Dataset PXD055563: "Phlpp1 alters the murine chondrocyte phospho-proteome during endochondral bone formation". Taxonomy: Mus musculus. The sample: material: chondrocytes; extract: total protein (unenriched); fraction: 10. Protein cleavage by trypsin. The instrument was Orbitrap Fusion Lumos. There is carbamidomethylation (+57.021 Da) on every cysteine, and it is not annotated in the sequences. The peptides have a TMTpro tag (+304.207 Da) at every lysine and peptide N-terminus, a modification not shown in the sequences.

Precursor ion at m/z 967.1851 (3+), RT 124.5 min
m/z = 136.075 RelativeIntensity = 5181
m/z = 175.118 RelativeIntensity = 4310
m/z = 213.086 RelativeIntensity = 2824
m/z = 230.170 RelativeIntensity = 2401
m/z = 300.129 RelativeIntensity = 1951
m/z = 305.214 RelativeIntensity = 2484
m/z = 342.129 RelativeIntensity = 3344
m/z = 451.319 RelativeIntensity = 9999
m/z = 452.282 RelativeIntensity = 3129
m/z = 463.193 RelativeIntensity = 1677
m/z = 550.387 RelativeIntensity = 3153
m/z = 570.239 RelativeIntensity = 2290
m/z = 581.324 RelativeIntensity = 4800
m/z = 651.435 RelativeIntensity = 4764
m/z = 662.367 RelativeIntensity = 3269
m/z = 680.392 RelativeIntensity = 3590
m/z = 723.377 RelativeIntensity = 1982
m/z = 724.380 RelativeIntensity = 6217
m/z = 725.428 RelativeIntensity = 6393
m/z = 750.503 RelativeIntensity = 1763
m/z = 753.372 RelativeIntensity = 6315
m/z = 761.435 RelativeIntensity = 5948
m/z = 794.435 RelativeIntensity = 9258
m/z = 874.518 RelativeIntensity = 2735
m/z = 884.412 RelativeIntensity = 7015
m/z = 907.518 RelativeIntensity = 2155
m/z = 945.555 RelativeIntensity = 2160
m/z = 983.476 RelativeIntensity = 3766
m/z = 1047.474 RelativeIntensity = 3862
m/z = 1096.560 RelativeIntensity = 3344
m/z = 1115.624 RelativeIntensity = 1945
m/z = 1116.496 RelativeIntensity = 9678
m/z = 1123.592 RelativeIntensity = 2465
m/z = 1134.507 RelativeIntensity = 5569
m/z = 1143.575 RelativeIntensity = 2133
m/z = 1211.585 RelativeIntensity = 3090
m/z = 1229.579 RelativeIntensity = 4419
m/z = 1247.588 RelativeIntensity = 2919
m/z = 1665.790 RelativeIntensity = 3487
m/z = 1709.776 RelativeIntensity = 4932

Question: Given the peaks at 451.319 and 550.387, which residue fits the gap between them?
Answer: The two peaks differ by 99.068; this matches valine (V), residue mass 99.068.

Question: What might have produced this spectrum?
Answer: FADDMYSLYGGNAVVELVTVK (prob. 0.99)

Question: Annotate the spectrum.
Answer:
451.319 y1
1116.496 b7-H2O
884.412 b5
753.372 b4
1134.507 b7
136.075 immonium Y
1709.776 b13
651.435 y3
1229.579 b8-H2O
1047.474 b6
550.387 y2
452.282 b1
1247.588 b8
874.518 y14-H2O++
305.214 cleaved tag
300.129 internal GGNA
750.503 y4
Likely also present: FEVNISELPDEIDISSYIEQTR (3+), giving y1 175.118, b2 581.324, b3 680.392, b4 794.435, b5 907.518, y8 983.476, y9 1096.560, b7 1123.592, y10 1211.585, y14 1665.790